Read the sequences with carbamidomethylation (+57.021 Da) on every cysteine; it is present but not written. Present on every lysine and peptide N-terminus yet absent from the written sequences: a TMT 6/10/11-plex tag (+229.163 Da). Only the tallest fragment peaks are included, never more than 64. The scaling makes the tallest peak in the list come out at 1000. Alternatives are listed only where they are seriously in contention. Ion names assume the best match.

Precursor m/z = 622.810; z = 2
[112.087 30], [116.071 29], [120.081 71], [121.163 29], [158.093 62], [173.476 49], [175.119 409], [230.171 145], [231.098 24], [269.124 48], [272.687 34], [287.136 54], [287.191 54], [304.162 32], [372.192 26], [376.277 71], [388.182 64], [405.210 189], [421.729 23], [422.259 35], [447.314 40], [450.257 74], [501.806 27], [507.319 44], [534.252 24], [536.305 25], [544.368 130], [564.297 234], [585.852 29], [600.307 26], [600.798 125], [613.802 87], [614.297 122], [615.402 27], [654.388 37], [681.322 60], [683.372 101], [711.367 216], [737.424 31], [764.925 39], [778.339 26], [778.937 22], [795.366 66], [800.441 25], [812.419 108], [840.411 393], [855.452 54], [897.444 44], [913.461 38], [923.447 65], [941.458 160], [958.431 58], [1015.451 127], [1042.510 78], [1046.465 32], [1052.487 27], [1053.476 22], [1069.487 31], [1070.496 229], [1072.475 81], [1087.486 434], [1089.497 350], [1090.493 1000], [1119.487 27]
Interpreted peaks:
175.12 y1
840.41 b5
564.30 b3
1070.50 b7
711.37 b4
405.21 y3
941.46 b6
230.17 intact tag
614.30 p-NH3 2+
812.42 a5
683.37 a4
613.80 p-H2O 2+
1042.51 a7
450.26 b2
120.08 F immonium
795.37 y6
923.45 b6-H2O
388.18 y3-NH3
158.09 y1-NH3
681.32 y5
958.43 y7
287.14 y2-NH3
287.19 b1
913.46 a6
422.26 a2
304.16 y2
112.09 R-NH3 immonium
1052.49 b7-H2O
778.34 y6-NH3
536.31 a3
231.10 internal-ET
534.25 y4
1053.48 b7-NH3
Match: GYNFETER (confident)
Modifications: only the fixed ones; Monoisotopic mass: 1243.6036 Da; Bond coverage: 7 of 7; From protein: Pherophorin domain-containing protein (CHLRE_03g155300v5, A0A2K3DW03); Protein's organism: Chlamydomonas reinhardtii; Precursor neutral mass: 1243.605 Da

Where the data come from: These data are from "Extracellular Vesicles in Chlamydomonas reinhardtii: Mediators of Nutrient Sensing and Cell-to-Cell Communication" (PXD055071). Sample from Chlamydomonas reinhardtii. The sample: material: extracellular vesicles from culture medium. Protein digestion was performed with trypsin. How were the spectra acquired? On Orbitrap Fusion, using HCD.